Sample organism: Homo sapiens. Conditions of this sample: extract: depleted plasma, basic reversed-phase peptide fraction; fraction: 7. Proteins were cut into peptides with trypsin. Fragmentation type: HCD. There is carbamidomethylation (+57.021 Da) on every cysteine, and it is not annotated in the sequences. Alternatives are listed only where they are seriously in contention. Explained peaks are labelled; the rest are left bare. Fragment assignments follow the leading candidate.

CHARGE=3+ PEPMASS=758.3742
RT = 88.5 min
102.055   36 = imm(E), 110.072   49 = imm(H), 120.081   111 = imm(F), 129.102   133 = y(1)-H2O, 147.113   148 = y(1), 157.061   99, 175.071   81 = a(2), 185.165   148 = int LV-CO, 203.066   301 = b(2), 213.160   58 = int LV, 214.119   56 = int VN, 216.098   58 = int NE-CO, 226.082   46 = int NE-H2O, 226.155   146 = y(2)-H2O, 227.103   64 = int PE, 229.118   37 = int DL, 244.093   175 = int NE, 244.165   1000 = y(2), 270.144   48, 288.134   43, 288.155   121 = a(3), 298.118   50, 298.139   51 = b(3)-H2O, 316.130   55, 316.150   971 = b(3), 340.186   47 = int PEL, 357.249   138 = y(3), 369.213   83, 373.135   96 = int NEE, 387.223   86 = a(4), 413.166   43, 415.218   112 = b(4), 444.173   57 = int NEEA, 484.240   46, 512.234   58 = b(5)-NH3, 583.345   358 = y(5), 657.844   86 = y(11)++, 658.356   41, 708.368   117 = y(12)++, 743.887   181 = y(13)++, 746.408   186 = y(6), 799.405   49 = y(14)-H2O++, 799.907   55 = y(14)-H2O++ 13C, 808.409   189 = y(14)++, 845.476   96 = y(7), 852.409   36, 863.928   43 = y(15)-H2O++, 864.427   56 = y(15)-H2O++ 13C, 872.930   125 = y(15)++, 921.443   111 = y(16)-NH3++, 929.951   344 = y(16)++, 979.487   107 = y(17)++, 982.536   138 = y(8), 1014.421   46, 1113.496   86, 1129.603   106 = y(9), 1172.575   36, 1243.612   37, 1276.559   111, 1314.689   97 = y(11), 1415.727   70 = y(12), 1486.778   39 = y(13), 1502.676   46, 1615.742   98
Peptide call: SDLVNEEATGQFHVYPELPK
Estimated probability: 99%
Other candidates: none in contention
Modifications: none
Elemental formula: C102H153N25O34
Monoisotopic mass: 2272.1012 Da
Precursor mass error: -0.2 ppm
Bonds covered: 16 of 19
Precursor neutral mass: 2272.101 Da